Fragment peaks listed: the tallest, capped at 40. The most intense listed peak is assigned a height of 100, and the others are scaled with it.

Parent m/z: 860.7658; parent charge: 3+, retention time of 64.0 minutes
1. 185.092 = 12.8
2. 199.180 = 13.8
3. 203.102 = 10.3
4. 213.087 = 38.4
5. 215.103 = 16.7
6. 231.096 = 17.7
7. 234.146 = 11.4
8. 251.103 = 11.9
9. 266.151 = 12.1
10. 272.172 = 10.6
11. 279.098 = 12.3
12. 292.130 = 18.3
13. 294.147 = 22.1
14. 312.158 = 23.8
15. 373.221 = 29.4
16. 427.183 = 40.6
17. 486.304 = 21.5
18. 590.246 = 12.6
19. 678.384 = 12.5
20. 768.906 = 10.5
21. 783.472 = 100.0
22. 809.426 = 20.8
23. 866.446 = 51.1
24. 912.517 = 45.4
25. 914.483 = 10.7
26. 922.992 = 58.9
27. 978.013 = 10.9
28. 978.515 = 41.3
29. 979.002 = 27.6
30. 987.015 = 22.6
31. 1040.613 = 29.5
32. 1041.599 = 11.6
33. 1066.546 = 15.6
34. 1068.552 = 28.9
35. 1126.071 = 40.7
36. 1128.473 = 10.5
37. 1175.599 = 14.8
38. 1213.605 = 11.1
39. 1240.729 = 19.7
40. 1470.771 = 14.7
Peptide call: ETVDYQLNFDDSLKEPTVLPTR (high)
Chemical formula: C114H178N28O40; Error: +0.0 ppm; Backbone bonds with an ion: 15 of 21
Ions assigned: 783.472 = y7 | 922.992 = y16++ | 866.446 = y15++ | 912.517 = y8 | 978.515 = y17-NH3++ | 1126.071 = y19++ | 427.183 = b4-H2O | 213.087 = b2-H2O | 1040.613 = y9 | 373.221 = y3 | 1068.552 = y18++ | 312.158 = b3-H2O | 987.015 = y17++ | 486.304 = y4 | 809.426 = y14++ | 1240.729 = y11 | 292.130 = YQ internal | 231.096 = b2 | 215.103 = VD internal | 1175.599 = y20++ | 1470.771 = y13 | 590.246 = b5-H2O | 678.384 = y12++ | 279.098 = DY internal | 251.103 = DY-CO internal | 978.013 = y17-H2O++ | 914.483 = y16-NH3++ | 203.102 = a2

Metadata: Source species: Maribacter sp. MAR_2009_72. Proteins were proteolysed with trypsin. Fragment spectra were generated by HCD and measured on Q Exactive HF.